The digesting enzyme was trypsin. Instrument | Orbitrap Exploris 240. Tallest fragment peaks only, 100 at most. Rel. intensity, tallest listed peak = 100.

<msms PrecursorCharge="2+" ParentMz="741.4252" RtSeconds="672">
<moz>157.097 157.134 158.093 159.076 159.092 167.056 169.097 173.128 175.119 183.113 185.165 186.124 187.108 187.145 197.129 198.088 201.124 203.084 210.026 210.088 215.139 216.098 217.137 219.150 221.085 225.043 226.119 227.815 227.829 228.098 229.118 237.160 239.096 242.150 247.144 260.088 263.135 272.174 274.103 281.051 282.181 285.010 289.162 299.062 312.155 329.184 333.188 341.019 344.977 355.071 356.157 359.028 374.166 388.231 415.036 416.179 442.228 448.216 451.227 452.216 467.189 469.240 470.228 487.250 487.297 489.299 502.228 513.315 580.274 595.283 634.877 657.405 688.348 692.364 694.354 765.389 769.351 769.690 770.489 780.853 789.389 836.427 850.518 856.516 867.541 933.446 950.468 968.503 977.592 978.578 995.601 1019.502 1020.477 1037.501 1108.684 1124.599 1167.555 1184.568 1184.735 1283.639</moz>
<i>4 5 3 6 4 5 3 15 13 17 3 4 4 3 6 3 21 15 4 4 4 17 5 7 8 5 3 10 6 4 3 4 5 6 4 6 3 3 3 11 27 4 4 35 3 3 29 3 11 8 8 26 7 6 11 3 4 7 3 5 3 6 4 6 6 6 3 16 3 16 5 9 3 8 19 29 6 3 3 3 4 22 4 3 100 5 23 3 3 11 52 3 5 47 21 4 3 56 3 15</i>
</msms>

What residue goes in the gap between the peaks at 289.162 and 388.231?
A residue mass of 99.068, that of valine (V), matches the observed gap of 99.069.

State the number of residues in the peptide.
It has 14 residues.

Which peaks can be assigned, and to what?
y1 175.119
y2 289.162
y3 388.231
y4 487.297
y6 657.405
y7 770.489
y8 867.541
y9 995.601
y10 1108.684
b2 159.076
b4 374.166
b5 487.250
y1-17 158.093
y8-17 850.518
y9-17 978.578
b3-18 228.098
b4-18 356.157
b5-18 469.240
b5-17 470.228
b7-18 694.354
int. SQI 329.184

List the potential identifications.
#1 GTSQIQPLGLVVNR: 99%
Another precursor seems to contribute: VTVFSNAAVFDGTR [z=2] - b2 201.124, y3 333.188, y4 448.216, y5 595.283, y7 765.389, y8 836.427, y9 950.468, y10 1037.501, y11 1184.568, y12 1283.639